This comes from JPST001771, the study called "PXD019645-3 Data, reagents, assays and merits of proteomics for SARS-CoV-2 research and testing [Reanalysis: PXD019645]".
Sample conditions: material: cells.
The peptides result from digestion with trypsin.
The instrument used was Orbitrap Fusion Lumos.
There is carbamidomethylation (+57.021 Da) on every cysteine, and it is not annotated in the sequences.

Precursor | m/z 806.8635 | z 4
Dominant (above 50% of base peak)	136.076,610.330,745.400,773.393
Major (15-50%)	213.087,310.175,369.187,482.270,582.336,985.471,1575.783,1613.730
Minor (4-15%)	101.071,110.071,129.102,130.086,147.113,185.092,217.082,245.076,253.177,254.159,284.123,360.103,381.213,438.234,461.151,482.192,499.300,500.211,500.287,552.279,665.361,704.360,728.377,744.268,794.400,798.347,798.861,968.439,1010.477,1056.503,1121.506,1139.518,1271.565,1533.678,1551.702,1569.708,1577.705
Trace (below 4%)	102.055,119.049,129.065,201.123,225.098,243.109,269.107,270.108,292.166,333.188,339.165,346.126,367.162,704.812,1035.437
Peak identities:
| m/z | ion |
|---|---|
| 147.113 | y1 |
| 310.175 | y2 |
| 381.213 | y3 |
| 438.234 | y4 |
| 552.279 | y5 |
| 665.361 | y6 |
| 333.188 | y6²⁺ |
| 794.400 | y7 |
| 1010.477 | y9 |
| 1139.518 | y10 |
| 798.347 | y14²⁺ |
| 254.159 | b2 |
| 369.187 | b3 |
| 482.270 | b4 |
| 610.330 | b5 |
| 773.393 | b6 |
| 985.471 | b8 |
| 1056.503 | b9 |
| 129.102 | y1-H2O |
| 130.086 | y1-NH3 |
| 292.166 | y2-H2O |
| 1121.506 | y10-H2O |
| 968.439 | b8-NH3 |
| 582.336 | a5 |
| 745.400 | a6 |
| 129.065 | int(GA) |
| 185.092 | int(PD-CO) |
| 213.087 | int(PD) |
| 217.082 | int(TD) |
| 225.098 | int(SH) |
| 243.109 | int(NGA) |
| 245.076 | int(DE) |
| 269.107 | int(HM) |
| 284.123 | int(PDA) |
| 346.126 | int(TDE) |
| 360.103 | int(DED) |
| 461.151 | int(TDED) |
| 101.071 | Q immonium |
| 102.055 | E immonium |
| 110.071 | H immonium |
| 136.076 | Y immonium |
Candidate: RPDIQYPDATDEDITSHMESEELNGAYK (0.99)
Mods: none | Monoisotopic mass: 3223.4252 Da | Mass error: -0.1 ppm | Matched intensity: 81% | Backbone bonds with an ion: 17 of 27 | Order taken from the database: R1-P2, P7-D8, T10-I14, T15-M18, S20-E21